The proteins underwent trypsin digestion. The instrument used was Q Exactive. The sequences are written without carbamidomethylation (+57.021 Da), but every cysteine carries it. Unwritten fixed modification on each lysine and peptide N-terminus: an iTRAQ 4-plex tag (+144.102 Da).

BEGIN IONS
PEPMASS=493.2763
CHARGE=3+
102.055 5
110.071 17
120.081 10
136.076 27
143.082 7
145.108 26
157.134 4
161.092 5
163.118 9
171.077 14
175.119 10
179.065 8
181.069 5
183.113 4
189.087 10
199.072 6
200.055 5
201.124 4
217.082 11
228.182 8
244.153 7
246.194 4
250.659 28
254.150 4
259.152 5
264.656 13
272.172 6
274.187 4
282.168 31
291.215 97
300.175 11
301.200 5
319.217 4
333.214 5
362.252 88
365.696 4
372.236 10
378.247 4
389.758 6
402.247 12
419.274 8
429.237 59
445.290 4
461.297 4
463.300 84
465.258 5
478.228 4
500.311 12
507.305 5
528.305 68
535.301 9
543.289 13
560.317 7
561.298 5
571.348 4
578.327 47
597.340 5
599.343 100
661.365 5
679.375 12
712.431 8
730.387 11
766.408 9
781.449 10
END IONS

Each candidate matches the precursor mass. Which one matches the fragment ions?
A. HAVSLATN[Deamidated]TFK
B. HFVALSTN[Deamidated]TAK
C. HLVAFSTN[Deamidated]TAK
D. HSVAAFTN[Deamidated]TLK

The answer is B.

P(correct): 90%
Annotation:
m/z 110.071: Imm-H
m/z 120.081: Imm-F
m/z 145.108: cleaved tag
m/z 161.092: int. ST-CO
m/z 171.077: int. ST-H2O
m/z 183.113: int. LS-H2O
m/z 189.087: int. ST
m/z 199.072: int. TN[Deamidated]-H2O
m/z 201.124: int. LS
m/z 217.082: int. TN[Deamidated]
m/z 264.656: b3^2
m/z 274.187: y1-NH3
m/z 282.168: b1
m/z 291.215: y1
m/z 300.175: b4^2
m/z 362.252: y2
m/z 429.237: b2
m/z 445.290: y3-H2O
m/z 463.300: y3
m/z 500.311: a3
m/z 528.305: b3
m/z 560.317: y4-H2O
m/z 561.298: y4-NH3
m/z 571.348: a4
m/z 578.327: y4
m/z 599.343: b4
m/z 661.365: y5-H2O
m/z 679.375: y5
m/z 712.431: b5
m/z 766.408: y6
m/z 781.449: b6-H2O